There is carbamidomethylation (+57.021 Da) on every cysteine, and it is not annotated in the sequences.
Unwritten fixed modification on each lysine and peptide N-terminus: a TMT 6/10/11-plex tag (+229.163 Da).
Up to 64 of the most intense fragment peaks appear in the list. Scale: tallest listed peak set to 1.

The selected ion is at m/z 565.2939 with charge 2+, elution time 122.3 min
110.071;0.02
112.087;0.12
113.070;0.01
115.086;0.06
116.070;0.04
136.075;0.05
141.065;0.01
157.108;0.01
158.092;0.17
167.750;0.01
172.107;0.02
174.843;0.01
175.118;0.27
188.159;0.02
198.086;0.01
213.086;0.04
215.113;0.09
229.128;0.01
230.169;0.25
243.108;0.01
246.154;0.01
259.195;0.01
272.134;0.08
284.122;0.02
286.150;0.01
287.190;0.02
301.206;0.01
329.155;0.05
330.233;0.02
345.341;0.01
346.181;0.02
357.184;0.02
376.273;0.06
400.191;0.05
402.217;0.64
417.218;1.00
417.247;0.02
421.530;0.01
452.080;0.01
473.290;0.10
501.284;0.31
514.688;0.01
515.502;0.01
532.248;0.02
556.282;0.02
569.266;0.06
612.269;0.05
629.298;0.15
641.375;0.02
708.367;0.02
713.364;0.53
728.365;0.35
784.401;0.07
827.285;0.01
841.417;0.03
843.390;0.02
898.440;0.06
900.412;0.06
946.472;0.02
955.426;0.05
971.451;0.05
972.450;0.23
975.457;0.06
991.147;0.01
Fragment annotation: [(175.118, "y1"), (346.181, "y4"), (417.218, "y5"), (532.248, "y6"), (629.298, "y7"), (728.365, "y8"), (843.390, "y9"), (287.190, "b1"), (402.217, "b2"), (501.284, "b3"), (713.364, "b5"), (784.401, "b6"), (841.417, "b7"), (898.440, "b8"), (157.108, "y1-H2O"), (158.092, "y1-NH3"), (215.113, "y2-NH3"), (272.134, "y3-NH3"), (329.155, "y4-NH3"), (400.191, "y5-NH3"), (612.269, "y7-NH3"), (259.195, "a1"), (473.290, "a3"), (556.282, "prec-H2O++"), (213.086, "int(PD)"), (243.108, "int(AGGG)"), (284.122, "int(PDA)"), (112.087, "imm. R-NH3"), (230.169, "intact tag")]
Peptide matches:
- GDVPDAGGGR: high
Elemental formula: C43[13C]4H77N14[15N]O17
Theoretical neutral mass: 1128.5726 Da
Bond coverage: 9 of 9
Protein match: Uncharacterized protein (CHLRE_04g228550v5, A0A2K3DUU5)
Residues: 2830-2839
Organism: Chlamydomonas reinhardtii
Observed mass: 1128.573 Da

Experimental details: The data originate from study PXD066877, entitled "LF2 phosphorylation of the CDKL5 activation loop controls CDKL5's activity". Sample from Chlamydomonas reinhardtii. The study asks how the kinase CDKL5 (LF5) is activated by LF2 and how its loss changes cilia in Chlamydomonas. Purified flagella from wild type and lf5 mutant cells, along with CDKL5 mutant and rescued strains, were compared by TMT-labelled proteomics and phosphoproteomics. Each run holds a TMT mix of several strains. Sample details: method: TMT 6-plex, Q Exactive Plus. The peptides come from proteins digested with trypsin. The data were collected using HCD fragmentation.